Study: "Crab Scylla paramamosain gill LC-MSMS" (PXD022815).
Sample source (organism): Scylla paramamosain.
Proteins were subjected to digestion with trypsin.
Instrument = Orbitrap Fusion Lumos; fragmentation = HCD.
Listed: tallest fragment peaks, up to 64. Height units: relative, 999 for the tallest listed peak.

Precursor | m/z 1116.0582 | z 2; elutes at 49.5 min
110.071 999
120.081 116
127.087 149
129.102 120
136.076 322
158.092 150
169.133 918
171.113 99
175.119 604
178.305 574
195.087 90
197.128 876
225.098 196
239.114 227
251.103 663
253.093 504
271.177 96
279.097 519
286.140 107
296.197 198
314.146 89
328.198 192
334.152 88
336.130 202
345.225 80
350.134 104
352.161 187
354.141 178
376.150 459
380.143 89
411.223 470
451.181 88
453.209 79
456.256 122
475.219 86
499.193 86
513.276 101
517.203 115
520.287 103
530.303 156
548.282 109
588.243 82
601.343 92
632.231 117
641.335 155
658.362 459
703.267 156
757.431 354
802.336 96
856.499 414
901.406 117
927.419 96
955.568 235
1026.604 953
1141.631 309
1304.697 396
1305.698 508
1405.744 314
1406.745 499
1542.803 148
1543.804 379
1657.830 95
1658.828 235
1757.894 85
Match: DYPVVDHTYDAVVVGAGGAGLR (confidence 0.99)
Chemical formula: C99H151N27O32 | Monoisotopic mass: 2230.1018 Da | Precursor mass error: +0.0 ppm | Share of listed intensity explained: 84% | Bond coverage: 17 of 21 | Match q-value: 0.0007 | Organism: Scylla paramamosain | Order taken from the database: D1-Y2, G17-A19, G20-L21
Peak identities:
y_1 175.119
y_3 345.225
y_6 530.303
y_7 601.343
y_8 658.362
y_9 757.431
y_10 856.499
y_11 955.568
y_12 1026.604
y_13 1141.631
y_14 1304.697
y_15 1405.744
y_16 1542.803
y_17 1657.830
b_2 279.097
b_3 376.150
b_4 475.219
b_8 927.419
y_1-NH3 158.092
y_2-NH3 271.177
y_3-NH3 328.198
y_5-NH3 456.256
y_6-NH3 513.276
y_8-NH3 641.335
a_2 251.103
int PV-CO 169.133
int AV 171.113
int PV 197.128
int DH-CO 225.098
int HT 239.114
int DH 253.093
int DAV 286.140
int PVV 296.197
int DHT-H2O 336.130
int YDA 350.134
int VDH 352.161
int DHT 354.141
int TYD 380.143
int PVVD 411.223
int TYDA 451.181
int VDHT 453.209
int DHTY 517.203
int PVVDH 548.282
H immonium 110.071
Y immonium 136.076
y_14+i 1305.698
y_15+i 1406.745